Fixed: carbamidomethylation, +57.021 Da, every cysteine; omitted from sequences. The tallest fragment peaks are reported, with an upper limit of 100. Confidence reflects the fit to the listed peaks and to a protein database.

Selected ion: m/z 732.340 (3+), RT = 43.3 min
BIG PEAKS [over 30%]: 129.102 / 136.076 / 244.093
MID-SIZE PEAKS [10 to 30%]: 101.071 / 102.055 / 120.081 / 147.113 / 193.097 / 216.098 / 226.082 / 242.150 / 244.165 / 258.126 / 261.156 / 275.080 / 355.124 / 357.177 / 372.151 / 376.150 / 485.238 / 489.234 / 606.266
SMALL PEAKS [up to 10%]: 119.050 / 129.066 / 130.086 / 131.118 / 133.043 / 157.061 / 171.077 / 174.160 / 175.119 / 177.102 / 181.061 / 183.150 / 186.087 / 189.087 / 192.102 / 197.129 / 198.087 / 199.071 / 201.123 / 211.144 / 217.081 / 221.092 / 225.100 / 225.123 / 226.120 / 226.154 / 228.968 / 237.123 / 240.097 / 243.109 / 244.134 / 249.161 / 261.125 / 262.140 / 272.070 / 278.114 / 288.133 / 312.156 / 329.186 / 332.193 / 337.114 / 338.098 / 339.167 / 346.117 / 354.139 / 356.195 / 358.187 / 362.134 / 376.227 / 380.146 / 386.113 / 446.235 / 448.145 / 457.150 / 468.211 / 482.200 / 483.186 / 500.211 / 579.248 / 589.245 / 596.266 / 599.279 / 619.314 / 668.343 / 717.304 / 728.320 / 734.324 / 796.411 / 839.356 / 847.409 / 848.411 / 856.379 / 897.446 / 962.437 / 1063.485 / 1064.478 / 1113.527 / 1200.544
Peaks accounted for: 147.113 = y1 +K; 261.156 = y2 +N; 332.193 = y3 +A; 446.235 = y4 +N; 606.266 = y5 +C; 734.324 = y6 +Q; 847.409 = y7 +L; 962.437 = y8 +D; 1063.485 = y9 +T; 244.093 = b2 +NE; 357.177 = b3 +I; 485.238 = b4 +Q; 599.279 = b5 +N; 728.320 = b6 +E; 856.379 = b7 +Q; 129.102 = y1-H2O; 130.086 = y1-NH3; 589.245 = y5-NH3; 717.304 = y6-NH3; 226.082 = b2-H2O; 339.167 = b3-H2O; 468.211 = b4-NH3; 839.356 = b7-NH3; 216.098 = a2; 329.186 = a3; 186.087 = internal NA; 189.087 = internal TD-CO; 199.071 = internal TD-H2O; 217.081 = internal TD; 242.150 = internal IQ; 243.109 = internal QN; 275.080 = internal CN; 346.117 = internal CNA; 354.139 = internal QNE-H2O; 356.195 = internal IQN; 362.134 = internal YTD-H2O; 372.151 = internal QNE; 380.146 = internal YTD; 500.211 = internal QNEQ; 101.071 = imm. Q; 102.055 = imm. E; 133.043 = imm. C(cam); 136.076 = imm. Y; 848.411 = y7 13C
Match: NEIQNEQIYTDLQCNANK
Chance of being right: 0.99
Modifications: only the fixed ones | Chemical formula: C90H143N27O35S | Calculated mass: 2193.9961 Da | Matched intensity: 61% | Cleavages seen: 15 of 17 | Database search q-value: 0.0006 | Precursor neutral mass: 2193.998 Da
Likely co-fragmented peptide: GYGFGGGAGCLSTDTGAHLNRE (3+), giving 221.092 = b2; 278.114 = b3; 482.200 = b5; 668.343 = y5; 796.411 = y7; 1113.527 = y10

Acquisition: Species: Drosophila melanogaster. Recorded for this sample: extract: affinity pull-down. The digesting enzyme was trypsin. The measurements used Q Exactive as the mass spectrometer and HCD for fragmentation.